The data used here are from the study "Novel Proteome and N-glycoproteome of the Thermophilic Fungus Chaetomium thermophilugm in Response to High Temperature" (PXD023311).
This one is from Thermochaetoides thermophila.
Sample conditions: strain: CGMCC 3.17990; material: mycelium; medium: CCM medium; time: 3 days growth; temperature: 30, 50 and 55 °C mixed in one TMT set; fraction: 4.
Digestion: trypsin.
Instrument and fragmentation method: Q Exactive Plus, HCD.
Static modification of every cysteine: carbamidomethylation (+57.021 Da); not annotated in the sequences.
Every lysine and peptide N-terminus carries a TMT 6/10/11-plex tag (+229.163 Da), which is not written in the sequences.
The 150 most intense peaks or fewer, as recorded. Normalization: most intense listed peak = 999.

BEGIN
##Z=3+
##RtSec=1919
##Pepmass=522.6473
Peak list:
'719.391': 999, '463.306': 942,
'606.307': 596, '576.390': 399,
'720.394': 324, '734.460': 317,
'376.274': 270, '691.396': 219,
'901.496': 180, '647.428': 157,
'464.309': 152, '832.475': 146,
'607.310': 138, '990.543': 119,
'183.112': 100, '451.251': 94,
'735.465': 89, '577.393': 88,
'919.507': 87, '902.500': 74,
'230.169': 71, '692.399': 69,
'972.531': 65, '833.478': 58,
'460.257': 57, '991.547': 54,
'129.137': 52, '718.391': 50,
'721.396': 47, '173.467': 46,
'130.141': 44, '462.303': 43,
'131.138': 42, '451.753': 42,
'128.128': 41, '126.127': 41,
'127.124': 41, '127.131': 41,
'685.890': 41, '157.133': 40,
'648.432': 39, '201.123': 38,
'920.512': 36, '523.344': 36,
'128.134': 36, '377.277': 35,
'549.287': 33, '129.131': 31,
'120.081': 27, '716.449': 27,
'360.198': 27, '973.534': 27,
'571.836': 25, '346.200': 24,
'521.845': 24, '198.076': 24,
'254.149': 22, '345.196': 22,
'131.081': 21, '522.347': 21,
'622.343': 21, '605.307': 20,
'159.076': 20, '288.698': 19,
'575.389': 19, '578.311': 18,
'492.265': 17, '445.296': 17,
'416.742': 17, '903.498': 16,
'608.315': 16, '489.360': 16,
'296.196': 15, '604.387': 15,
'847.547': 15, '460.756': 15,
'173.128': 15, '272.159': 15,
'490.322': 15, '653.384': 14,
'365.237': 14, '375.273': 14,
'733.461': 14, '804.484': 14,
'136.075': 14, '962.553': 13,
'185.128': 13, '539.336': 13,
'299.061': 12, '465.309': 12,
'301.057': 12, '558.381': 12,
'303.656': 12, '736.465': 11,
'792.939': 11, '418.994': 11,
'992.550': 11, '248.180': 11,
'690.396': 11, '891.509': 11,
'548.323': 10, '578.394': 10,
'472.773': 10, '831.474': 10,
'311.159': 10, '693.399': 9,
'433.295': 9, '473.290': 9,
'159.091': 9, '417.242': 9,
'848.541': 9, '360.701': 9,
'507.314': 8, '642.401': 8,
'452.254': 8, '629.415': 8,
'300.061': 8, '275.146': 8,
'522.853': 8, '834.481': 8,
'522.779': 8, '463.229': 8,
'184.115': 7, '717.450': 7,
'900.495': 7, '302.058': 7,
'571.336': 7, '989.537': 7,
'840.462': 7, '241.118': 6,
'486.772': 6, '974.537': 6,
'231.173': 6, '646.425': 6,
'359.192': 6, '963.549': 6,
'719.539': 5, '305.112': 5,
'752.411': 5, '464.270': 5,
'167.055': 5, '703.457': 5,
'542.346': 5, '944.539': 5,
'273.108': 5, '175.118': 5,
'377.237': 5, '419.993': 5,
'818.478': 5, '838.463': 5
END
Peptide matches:
  DFGGIISAISK [99%]
Monoisotopic mass: 1564.9230 Da
Error: -1.9 ppm
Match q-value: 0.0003
Source protein: Conserved oligomeric Golgi complex subunit 4 (CTHT_0056620, G0SCB4)
Residues: 743-753
Organism: Chaetomium thermophilum
Order not shown by the fragments: none
Annotation: b5 = 719.391 | y2 = 463.306 | b4 = 606.307 | y3 = 576.390 | b5 13C = 720.394 | y5 = 734.460 | y1 = 376.274 | a5 = 691.396 | b7-H2O = 901.496 | y4 = 647.428 | y2 13C = 464.309 | b6 = 832.475 | b4 13C = 607.310 | b8 = 990.543 | internal-IS-H2O = 183.112 | y5 13C = 735.465 | y3 13C = 577.393 | b7 = 919.507 | b7-H2O 13C = 902.500 | whole tag = 230.169 | a5 13C = 692.399 | b8-H2O = 972.531 | b6 13C = 833.478 | b8 13C = 991.547 | reporter ion = 129.137 | b5 13C2 = 721.396 | reporter ion = 130.141 | reporter ion = 131.138 | reporter ion = 128.128 | reporter ion = 126.127 | reporter ion = 127.124 | reporter ion = 127.131 | internal-AI-CO = 157.133 | y4 13C = 648.432 | internal-IS = 201.123 | b7 13C = 920.512 | reporter ion = 128.134 | y1 13C = 377.277 | b3 = 549.287 | reporter ion = 129.131 | F immonium = 120.081 | y5-H2O = 716.449 | b8-H2O 13C = 973.534 | internal-ISA-H2O = 254.149 | b1 = 345.196 | internal-SA-CO = 131.081 | internal-SA = 159.076 | y3^2 = 288.698 | a4 = 578.311 | b2 = 492.265 | y2-H2O = 445.296 | b7-H2O 13C2 = 903.498 | b4 13C2 = 608.315 | y6 = 847.547 | internal-IS-CO = 173.128 | internal-ISA = 272.159 | a6 = 804.484 | a8 = 962.553 | internal-AI = 185.128 | y2 13C2 = 465.309 | y3-H2O = 558.381 | y5 13C2 = 736.465 | b8 13C2 = 992.550 | a7 = 891.509 | y3 13C2 = 578.394 | a5 13C2 = 693.399 | y4-H2O = 629.415 | b6 13C2 = 834.481 | internal-IS-H2O 13C = 184.115 | y5-H2O 13C = 717.450 | b8-H2O 13C2 = 974.537 | whole tag 13C = 231.173 | internal-SAIS = 359.192 | a8 13C = 963.549 | a2 = 464.270